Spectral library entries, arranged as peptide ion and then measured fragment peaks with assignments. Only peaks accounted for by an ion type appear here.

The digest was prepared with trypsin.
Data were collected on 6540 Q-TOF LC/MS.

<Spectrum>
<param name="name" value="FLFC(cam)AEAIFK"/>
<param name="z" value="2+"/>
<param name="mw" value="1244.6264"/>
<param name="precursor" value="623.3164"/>
<mz>84.080 86.096 120.080 129.100 130.085 133.041 147.111 201.085 232.071 233.163 261.158 272.120 276.167 294.177 308.103 361.116 379.140 407.262 410.698 419.709 421.184 432.149 478.299 493.239 607.336 678.377 838.409 985.471</mz>
<abundance>42 395 999 37 67 27 71 54 39 527 179 50 33 84 56 34 21 61 23 44 24 29 49 26 40 132 174 169</abundance>
<assignment>"K-NH3 immonium" "L/I immonium" "F immonium" "y1-H2O" "y1-NH3" "C(cam) immonium" "y1" "AE internal" "C(cam)A internal" "a2" "b2" "AEA internal" "y2-H2O" "y2" "FC(cam) internal" "C(cam)AE internal" "FC(cam)A internal" "y3" "y7-H2O²⁺" "y7²⁺" "LFC(cam) internal" "C(cam)AEA internal" "y4" "y8²⁺" "y5" "y6" "y7" "y8"</assignment>
</Spectrum>
Chance of being right: 0.99